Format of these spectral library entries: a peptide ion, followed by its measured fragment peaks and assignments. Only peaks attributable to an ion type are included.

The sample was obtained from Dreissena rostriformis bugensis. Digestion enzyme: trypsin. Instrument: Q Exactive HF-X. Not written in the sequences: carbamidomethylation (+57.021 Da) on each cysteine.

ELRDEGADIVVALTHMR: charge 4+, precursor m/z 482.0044
102.055 160 a1
175.119 470 y1
215.140 355 a2
243.135 350 b2
364.699 205 y6²⁺
399.227 147 internal ADIV
414.231 193 y7²⁺
443.219 206 y3
544.267 417 y4
625.292 147 b5-H2O
657.353 388 y5
682.314 479 b6-H2O
728.386 999 y6
753.359 169 b7-H2O
827.449 380 y7
868.378 466 b8-H2O
886.389 666 b8
926.523 146 y8
Est. probability: 99%

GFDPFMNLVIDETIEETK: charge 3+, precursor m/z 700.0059
120.081 741 immonium F
129.102 138 y1-H2O
130.087 100 y1-NH3
147.113 140 y1
177.102 999 a2
185.165 115 internal LV-CO
201.124 75 internal ID-CO
205.098 510 b2
213.089 79 internal DP
213.161 89 internal LV
217.134 208 internal PF-CO
229.118 188 internal ID
230.150 73 y2-H2O
243.134 84 internal IE
245.129 293 internal PF
248.161 283 y2
263.104 112 internal FD
320.124 222 b3
327.204 100 internal NLV
328.116 113 internal DET-H2O
346.124 71 internal DET
359.190 132 y3-H2O
360.157 89 internal FDP
376.169 102 internal PFM
377.205 86 y3
459.208 121 internal IDET
488.240 112 y4-H2O
490.211 194 internal PFMN
506.247 379 y4
603.296 233 internal PFMNL
619.331 211 y5
702.366 124 y12²⁺
720.374 245 y6
809.331 183 b7
831.416 121 y7-H2O
849.419 231 y7
905.383 228 b8-NH3
922.410 148 b8
964.446 647 y8
1059.522 112 y9-H2O
1077.529 621 y9
1176.595 140 y10
Est. probability: 99%